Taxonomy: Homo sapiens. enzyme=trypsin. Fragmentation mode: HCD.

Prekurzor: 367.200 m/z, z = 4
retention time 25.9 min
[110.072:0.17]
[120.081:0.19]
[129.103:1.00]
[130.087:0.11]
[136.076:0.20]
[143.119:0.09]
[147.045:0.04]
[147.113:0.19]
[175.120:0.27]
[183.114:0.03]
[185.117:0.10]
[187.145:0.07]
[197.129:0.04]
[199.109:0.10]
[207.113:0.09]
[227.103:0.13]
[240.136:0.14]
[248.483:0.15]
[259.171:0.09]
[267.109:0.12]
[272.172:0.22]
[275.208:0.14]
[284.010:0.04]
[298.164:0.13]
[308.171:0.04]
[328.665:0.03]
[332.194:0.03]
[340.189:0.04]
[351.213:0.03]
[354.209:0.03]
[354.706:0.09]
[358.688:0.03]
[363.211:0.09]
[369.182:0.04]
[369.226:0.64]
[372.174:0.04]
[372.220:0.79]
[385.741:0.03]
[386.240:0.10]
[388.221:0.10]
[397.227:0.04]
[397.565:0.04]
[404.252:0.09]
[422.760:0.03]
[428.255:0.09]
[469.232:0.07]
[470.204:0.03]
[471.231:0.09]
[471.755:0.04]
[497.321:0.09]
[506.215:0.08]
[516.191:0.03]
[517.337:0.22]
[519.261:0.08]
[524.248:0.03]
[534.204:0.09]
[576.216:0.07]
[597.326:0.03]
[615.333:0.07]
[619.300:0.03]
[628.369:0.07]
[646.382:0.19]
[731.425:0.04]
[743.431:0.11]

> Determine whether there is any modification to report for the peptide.
Yes, the following: oxidation on M3.

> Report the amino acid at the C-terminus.
K (lysine).

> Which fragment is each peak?
y1 +K = 147.113 | y2 +K = 275.208 | y3 +E = 404.252 | y4 +L = 517.337 | y4++ = 259.171 | y5 +E = 646.382 | y6 +P = 743.431 | y6++ = 372.220 | y6+++ = 248.483 | y1-H2O = 129.103 | y1-NH3 = 130.087 | y3-H2O = 386.240 | y5-H2O = 628.369 | y6-H2O++ = 363.211 | internal-LPE = 340.189 | internal-PELE = 469.232 | internal-PELEK = 597.326 | imm Y = 136.076

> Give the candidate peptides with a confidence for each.
NYM[Oxidation]KGLPELEKK
P(correct): 99%

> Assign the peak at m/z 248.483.
The signal at m/z 248.483 is annotated y6+++: the last 6 residues (PELEKK), charge 3+.

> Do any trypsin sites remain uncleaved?
2, located after K4 and K11.